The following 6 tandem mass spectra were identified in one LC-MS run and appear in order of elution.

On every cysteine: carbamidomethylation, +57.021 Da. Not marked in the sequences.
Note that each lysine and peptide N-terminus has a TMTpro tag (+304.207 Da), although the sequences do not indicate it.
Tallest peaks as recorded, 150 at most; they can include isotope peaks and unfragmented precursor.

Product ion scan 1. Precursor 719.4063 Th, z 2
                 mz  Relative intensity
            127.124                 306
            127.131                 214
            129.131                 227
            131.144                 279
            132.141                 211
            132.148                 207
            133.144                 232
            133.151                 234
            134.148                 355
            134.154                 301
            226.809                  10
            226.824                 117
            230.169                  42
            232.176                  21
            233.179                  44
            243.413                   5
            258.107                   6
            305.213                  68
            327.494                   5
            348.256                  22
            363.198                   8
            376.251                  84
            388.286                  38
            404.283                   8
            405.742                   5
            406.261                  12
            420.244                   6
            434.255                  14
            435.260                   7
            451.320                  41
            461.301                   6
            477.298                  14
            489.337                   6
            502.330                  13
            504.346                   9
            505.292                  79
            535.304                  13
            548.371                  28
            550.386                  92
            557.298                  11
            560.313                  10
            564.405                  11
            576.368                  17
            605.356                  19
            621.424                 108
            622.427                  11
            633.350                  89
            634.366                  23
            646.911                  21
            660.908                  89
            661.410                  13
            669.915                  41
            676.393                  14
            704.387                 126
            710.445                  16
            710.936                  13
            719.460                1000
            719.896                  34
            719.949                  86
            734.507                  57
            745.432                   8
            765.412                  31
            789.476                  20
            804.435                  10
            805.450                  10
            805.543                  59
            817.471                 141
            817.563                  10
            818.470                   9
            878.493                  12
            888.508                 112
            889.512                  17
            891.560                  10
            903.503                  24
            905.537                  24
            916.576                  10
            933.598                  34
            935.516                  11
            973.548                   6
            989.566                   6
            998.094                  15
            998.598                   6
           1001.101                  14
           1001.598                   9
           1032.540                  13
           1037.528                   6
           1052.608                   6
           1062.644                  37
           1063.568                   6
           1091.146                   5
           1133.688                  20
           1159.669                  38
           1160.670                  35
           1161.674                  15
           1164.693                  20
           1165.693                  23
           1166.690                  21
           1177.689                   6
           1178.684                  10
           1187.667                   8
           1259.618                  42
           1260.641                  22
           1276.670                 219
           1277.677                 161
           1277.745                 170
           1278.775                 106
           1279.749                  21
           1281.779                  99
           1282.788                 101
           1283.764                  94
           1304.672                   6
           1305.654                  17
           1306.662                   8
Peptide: TEVMLGQSLR
ID confidence: 90%
Formula: C55[13C]7H109N15[15N]2O19S; Stretches of unproven order: S8-R10
Matched peaks: 127.12 is reporter ion, 127.13 is reporter ion, 129.13 is reporter ion, 131.14 is reporter ion, 132.14 is reporter ion, 132.15 is reporter ion, 133.14 is reporter ion, 133.15 is reporter ion, 134.15 is reporter ion, 134.15 is reporter ion, 305.21 is cleaved tag, 406.26 is b1, 535.30 is b2, 560.31 is y5, 634.37 is b3, 765.41 is b4, 804.44 is y7, 878.49 is b5, 903.50 is y8, 935.52 is b6, 1032.54 is y9, 1063.57 is b7

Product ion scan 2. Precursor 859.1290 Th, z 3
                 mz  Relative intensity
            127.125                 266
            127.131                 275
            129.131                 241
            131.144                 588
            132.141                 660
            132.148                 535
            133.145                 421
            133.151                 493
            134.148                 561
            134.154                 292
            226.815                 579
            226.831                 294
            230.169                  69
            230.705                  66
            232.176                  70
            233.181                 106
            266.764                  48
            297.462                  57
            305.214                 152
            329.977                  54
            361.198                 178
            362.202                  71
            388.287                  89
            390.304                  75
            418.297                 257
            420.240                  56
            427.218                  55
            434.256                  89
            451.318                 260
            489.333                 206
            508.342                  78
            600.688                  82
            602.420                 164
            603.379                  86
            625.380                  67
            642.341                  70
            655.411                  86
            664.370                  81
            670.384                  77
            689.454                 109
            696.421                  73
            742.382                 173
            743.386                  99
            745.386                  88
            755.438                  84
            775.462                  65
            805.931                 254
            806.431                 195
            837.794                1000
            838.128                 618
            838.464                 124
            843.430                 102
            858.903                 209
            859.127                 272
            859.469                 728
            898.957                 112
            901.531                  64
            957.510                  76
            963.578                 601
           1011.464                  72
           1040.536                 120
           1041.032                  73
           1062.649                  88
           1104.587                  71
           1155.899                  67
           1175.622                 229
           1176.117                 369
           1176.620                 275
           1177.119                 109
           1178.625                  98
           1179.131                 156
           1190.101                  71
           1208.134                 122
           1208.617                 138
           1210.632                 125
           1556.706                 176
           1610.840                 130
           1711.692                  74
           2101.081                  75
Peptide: LAISM[+15.9949]EPGEEKYWLER
ID confidence: 90%
Formula: C104[13C]14H185N23[15N]4O34S; Stretches of unproven order: M5-E6, P7-E9, E10-R16
Matched peaks: 127.13 is reporter ion, 127.13 is reporter ion, 129.13 is reporter ion, 131.14 is reporter ion, 132.14 is reporter ion, 132.15 is reporter ion, 133.15 is reporter ion, 133.15 is reporter ion, 134.15 is reporter ion, 134.15 is reporter ion, 305.21 is cleaved tag, 390.30 is a1, 418.30 is b1, 489.33 is b2, 602.42 is b3, 664.37 is y7^2, 689.45 is b4, 805.93 is y10^2, 806.43 is y10^2 iso1, 837.79 is p-64^3, 838.13 is p-64^3 iso1, 838.46 is p-64^3 iso2, 859.13 is p^3, 859.47 is p^3 iso1, 901.53 is b6-64, 1610.84 is y10

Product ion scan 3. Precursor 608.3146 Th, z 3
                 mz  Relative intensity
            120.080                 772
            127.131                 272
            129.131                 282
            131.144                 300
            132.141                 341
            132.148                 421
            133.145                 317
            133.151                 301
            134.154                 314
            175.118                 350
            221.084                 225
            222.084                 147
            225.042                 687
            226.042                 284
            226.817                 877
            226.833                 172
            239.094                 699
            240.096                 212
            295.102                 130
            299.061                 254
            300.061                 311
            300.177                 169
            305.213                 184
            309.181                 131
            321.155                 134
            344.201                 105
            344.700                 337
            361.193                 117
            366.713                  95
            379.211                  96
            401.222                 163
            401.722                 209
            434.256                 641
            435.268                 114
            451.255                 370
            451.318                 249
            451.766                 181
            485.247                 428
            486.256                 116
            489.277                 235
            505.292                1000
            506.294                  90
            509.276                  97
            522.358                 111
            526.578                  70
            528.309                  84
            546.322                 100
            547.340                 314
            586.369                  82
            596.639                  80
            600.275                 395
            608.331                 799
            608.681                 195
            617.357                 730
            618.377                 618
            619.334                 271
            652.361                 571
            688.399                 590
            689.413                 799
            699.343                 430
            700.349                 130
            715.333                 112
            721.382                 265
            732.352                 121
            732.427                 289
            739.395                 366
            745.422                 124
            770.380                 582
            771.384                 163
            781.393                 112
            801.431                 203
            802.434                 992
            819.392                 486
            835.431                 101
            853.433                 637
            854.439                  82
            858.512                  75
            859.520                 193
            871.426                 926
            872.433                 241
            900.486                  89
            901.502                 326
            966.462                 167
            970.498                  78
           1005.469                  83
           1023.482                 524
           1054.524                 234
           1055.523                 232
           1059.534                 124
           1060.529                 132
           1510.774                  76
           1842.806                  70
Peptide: EAFSNVTAVDFYR
ID confidence: 99%
Formula: C77[13C]7H124N18[15N]2O25; Stretches of unproven order: F11-Y12
Matched peaks: 120.08 is F immonium, 127.13 is reporter ion, 129.13 is reporter ion, 131.14 is reporter ion, 132.14 is reporter ion, 132.15 is reporter ion, 133.15 is reporter ion, 133.15 is reporter ion, 134.15 is reporter ion, 175.12 is y1, 305.21 is cleaved tag, 321.16 is y2-17, 434.26 is b1, 485.25 is y3, 505.29 is b2, 506.29 is b2 iso1, 600.28 is y4, 652.36 is b3, 699.34 is y5, 700.35 is y5 iso1, 721.38 is b4-18, 739.40 is b4, 770.38 is y6, 771.38 is y6 iso1, 835.43 is b5-18, 853.43 is b5, 854.44 is b5 iso1, 871.43 is y7, 872.43 is y7 iso1, 970.50 is y8
Likely co-fragmented peptide: ELAALGFSQDNLSR [z=3] - 489.28 is y4, 547.34 is b2, 618.38 is b3, 689.41 is b4, 819.39 is y7, 859.52 is b6, 966.46 is y8, 1023.48 is y9

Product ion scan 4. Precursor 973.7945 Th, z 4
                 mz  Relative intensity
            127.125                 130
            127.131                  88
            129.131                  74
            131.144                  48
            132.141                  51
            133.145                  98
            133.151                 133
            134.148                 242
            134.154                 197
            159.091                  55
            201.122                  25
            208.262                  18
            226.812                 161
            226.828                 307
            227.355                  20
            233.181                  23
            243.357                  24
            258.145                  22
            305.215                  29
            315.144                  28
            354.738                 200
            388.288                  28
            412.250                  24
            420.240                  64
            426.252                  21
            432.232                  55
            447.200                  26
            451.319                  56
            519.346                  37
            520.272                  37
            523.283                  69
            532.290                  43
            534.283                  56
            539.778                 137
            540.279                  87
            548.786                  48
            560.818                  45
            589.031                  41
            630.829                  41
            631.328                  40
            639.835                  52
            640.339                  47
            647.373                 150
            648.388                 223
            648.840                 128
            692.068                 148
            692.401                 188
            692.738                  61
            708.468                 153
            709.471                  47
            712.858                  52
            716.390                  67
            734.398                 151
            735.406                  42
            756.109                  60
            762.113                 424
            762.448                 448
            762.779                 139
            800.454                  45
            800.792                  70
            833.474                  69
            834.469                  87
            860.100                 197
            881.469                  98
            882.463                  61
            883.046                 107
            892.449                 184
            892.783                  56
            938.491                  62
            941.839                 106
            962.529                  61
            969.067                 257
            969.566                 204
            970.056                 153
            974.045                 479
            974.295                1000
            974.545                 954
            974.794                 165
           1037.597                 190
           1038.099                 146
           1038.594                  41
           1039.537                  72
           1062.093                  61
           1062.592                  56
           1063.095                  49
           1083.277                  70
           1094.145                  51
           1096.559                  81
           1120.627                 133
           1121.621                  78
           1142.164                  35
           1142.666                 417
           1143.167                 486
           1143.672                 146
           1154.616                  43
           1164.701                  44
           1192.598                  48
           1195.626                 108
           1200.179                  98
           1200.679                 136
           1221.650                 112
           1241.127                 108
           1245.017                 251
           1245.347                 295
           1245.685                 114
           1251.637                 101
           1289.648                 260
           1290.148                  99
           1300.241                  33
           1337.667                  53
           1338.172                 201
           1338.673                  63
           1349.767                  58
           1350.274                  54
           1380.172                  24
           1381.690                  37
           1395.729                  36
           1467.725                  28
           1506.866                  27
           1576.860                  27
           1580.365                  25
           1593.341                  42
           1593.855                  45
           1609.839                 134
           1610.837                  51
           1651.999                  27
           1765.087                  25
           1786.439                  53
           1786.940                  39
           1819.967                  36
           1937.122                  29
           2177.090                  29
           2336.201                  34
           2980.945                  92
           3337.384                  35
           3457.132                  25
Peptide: DNISFGTGVTVVDPLHGDIVKPAQDTRK
ID confidence: 99%
Formula: C154[13C]21H286N40[15N]6O52; Stretches of unproven order: T10-V11, V12-D13, P14-L15, H16-Q24, T26-R27
Matched peaks: 127.13 is reporter ion, 127.13 is reporter ion, 129.13 is reporter ion, 131.14 is reporter ion, 132.14 is reporter ion, 133.15 is reporter ion, 133.15 is reporter ion, 134.15 is reporter ion, 134.15 is reporter ion, 305.22 is cleaved tag, 354.74 is y3^2, 412.25 is y4^2, 420.24 is b1, 451.32 is y1, 534.28 is b2, 647.37 is b3, 708.47 is y3, 709.47 is y3 iso1, 716.39 is b4-18, 734.40 is b4, 735.41 is b4 iso1, 881.47 is b5, 938.49 is b6, 1039.54 is b7, 1096.56 is b8, 1142.16 is y15^2, 1195.63 is b9, 1395.73 is b11, 1609.84 is b13, 1610.84 is b13 iso1, 1819.97 is b15

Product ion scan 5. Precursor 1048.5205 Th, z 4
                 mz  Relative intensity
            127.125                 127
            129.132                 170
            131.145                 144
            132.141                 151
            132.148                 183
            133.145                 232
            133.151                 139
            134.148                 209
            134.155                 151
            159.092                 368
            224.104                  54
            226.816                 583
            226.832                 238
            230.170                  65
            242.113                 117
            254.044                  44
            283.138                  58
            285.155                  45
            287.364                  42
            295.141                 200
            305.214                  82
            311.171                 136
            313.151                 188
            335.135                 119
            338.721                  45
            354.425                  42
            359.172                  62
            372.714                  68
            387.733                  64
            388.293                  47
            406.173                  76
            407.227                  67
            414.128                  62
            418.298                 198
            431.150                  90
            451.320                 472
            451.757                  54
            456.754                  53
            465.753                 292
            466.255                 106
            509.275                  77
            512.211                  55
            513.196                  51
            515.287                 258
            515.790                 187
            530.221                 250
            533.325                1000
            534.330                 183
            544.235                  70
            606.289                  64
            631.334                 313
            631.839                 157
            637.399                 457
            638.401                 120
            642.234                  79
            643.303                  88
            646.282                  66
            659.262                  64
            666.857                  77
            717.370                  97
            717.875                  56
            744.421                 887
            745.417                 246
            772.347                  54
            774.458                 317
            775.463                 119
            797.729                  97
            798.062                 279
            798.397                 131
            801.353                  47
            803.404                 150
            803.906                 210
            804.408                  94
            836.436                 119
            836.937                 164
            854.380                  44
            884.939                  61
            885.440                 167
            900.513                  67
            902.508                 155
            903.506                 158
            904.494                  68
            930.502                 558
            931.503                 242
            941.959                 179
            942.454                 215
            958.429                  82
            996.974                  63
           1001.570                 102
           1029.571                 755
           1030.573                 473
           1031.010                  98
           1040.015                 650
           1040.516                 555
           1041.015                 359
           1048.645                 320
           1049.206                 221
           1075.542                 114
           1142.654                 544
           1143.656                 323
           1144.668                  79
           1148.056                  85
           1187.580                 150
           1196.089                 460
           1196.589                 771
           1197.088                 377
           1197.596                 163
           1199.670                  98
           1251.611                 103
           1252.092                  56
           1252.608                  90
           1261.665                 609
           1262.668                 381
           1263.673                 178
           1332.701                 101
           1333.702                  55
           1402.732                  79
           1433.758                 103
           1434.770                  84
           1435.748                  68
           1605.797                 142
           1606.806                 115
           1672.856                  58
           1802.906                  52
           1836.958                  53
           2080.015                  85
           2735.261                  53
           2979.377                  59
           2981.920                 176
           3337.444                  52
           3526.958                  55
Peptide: LDPNWVIGSDGNVEPGSAPVNYGDTAPNFEHWK
ID confidence: 99%
Formula: C177[13C]14H278N44[15N]4O58; Stretches of unproven order: P3-N4, S9-E14, P15-S17, P19-V20, G23-D24, P27-F29
Matched peaks: 127.13 is reporter ion, 129.13 is reporter ion, 131.15 is reporter ion, 132.14 is reporter ion, 132.15 is reporter ion, 133.15 is reporter ion, 133.15 is reporter ion, 134.15 is reporter ion, 134.16 is reporter ion, 159.09 is W immonium, 224.10 is int. PGS-18, 242.11 is int. PGS, 283.14 is int. APN, 305.21 is cleaved tag, 311.17 is int. PVN, 313.15 is int. PGSA, 335.14 is int. NYG, 359.17 is int. PNF, 387.73 is y3^2, 418.30 is b1, 451.32 is y1, 509.28 is int. PGSAPV, 533.33 is b2, 534.33 is b2 iso1, 631.33 is y7^2, 631.84 is y7^2 iso1, 637.40 is y2, 638.40 is y2 iso1, 646.28 is int. PVNYGD, 666.86 is y8^2, 744.42 is b4, 774.46 is y3, 775.46 is y3 iso1, 797.73 is y19^3, 803.40 is y11^2, 803.91 is y11^2 iso1, 804.41 is y11^2 iso2, 884.94 is y12^2, 902.51 is a5, 903.51 is y4, 930.50 is b5, 931.50 is b5 iso1, 941.96 is y13^2, 942.45 is y13^2 iso1, 1001.57 is a6, 1029.57 is b6, 1030.57 is b6 iso1, 1031.01 is y15-18^2, 1040.02 is y15^2, 1040.52 is y15^2 iso1, 1041.02 is y15^2 iso2, 1075.54 is y16^2, 1142.65 is b7, 1143.66 is b7 iso1, 1144.67 is b7 iso2, 1187.58 is y19-17^2, 1196.09 is y19^2, 1196.59 is y19^2 iso1, 1197.09 is y19^2 iso2, 1197.60 is y19^2 iso3, 1199.67 is b8, 1251.61 is y20-18^2, 1252.09 is y20-17^2, 1261.67 is y7, 1262.67 is y7 iso1, 1263.67 is y7 iso2, 1332.70 is y8, 1333.70 is y8 iso1, 1433.76 is y9, 1434.77 is y9 iso1, 1605.80 is y11, 1606.81 is y11 iso1

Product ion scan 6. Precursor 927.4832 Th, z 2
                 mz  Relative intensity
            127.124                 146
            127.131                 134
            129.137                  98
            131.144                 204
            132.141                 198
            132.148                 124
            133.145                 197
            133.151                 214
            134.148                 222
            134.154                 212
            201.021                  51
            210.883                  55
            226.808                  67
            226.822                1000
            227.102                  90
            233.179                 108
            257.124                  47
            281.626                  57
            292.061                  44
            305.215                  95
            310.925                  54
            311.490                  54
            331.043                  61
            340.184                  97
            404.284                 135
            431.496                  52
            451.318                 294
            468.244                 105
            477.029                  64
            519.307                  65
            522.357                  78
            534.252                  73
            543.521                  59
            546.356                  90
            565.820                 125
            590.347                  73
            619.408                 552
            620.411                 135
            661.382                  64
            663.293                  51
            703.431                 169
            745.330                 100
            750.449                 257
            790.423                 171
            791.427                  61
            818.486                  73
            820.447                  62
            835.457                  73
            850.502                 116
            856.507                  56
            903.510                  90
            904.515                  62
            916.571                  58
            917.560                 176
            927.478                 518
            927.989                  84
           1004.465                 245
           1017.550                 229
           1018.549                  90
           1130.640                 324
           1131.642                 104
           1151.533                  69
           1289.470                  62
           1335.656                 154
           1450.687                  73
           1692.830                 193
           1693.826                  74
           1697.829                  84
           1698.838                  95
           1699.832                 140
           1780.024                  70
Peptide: VDALFPPFETEER
ID confidence: 99%
Formula: C79[13C]7H129N17[15N]2O26; Stretches of unproven order: P6-F8, T10-R13
Matched peaks: 127.12 is reporter ion, 127.13 is reporter ion, 129.14 is reporter ion, 131.14 is reporter ion, 132.14 is reporter ion, 132.15 is reporter ion, 133.15 is reporter ion, 133.15 is reporter ion, 134.15 is reporter ion, 134.15 is reporter ion, 305.22 is cleaved tag, 404.28 is b1, 519.31 is b2, 534.25 is y4, 590.35 is b3, 663.29 is y5, 703.43 is b4, 850.50 is b5, 927.48 is p^2, 1004.47 is y8, 1151.53 is y9, 1335.66 is y11, 1450.69 is y12

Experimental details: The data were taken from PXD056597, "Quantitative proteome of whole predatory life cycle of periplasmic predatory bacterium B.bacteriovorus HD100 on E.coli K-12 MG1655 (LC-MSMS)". Sample from Bdellovibrio bacteriovorus HD100. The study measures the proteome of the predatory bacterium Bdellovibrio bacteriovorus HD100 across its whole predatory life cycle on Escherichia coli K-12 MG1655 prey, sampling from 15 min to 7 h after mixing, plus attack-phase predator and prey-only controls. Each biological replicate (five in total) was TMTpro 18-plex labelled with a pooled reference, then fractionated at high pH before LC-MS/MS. The sample: strain: HD100 and K-12 MG1655; material: cell pellet; genotype: wild type; medium: Ca/HEPES buffer. The digesting enzyme was trypsin. Data acquired on Orbitrap Fusion Lumos.